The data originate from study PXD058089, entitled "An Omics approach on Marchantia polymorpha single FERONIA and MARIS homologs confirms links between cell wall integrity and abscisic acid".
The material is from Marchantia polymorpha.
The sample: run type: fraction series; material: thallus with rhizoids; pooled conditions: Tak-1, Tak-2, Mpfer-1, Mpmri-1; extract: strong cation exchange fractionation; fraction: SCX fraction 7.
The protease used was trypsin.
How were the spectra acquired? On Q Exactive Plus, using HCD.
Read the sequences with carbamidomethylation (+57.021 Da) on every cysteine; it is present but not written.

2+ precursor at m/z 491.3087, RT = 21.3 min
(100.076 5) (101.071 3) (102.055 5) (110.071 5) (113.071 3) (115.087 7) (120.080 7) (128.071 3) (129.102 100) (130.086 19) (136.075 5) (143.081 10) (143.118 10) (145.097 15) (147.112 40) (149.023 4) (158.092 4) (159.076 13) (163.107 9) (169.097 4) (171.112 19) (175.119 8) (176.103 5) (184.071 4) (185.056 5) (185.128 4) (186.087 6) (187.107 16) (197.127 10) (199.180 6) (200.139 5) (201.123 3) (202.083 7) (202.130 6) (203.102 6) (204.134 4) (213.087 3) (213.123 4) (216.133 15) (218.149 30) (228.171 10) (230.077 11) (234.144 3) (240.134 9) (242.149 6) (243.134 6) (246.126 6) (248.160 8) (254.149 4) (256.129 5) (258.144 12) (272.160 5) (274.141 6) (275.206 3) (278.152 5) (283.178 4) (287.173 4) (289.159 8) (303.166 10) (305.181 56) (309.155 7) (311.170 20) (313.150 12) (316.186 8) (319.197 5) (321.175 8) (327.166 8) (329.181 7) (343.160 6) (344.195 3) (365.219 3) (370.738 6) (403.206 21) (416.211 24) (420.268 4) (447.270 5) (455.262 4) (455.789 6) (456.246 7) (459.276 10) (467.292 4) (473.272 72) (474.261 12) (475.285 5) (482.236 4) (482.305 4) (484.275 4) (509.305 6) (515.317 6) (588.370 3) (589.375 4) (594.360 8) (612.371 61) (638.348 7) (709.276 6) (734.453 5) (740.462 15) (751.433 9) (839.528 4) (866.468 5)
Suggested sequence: AAVKPPVATK (prob. 0.99)
Cleavages seen: 8 of 9
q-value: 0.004
From protein: Alpha-1,4 glucan phosphorylase (AXG93_4145s1050, A0A176WM91)
Protein's organism: Marchantia polymorpha
Peptide ends: one end was not made by the enzyme
Stretches of unproven order: P6-V7
Annotated peaks:
y(1)	147.112
y(2)	248.160
y(3)	319.197
y(5)	515.317
y(6)	612.371
y(7)	740.462
y(7)²⁺	370.738
y(8)	839.528
y(8)²⁺	420.268
y(9)²⁺	455.789
b(2)	143.081
b(3)	242.149
b(5)	467.292
b(8)	734.453
y(1)-H2O	129.102
y(1)-NH3	130.086
y(6)-H2O	594.360
y(9)-NH3²⁺	447.270
a(2)	115.087
parent-H2O²⁺	482.305
int. VAT-H2O	254.149
int. VAT	272.160
int. PPVA	365.219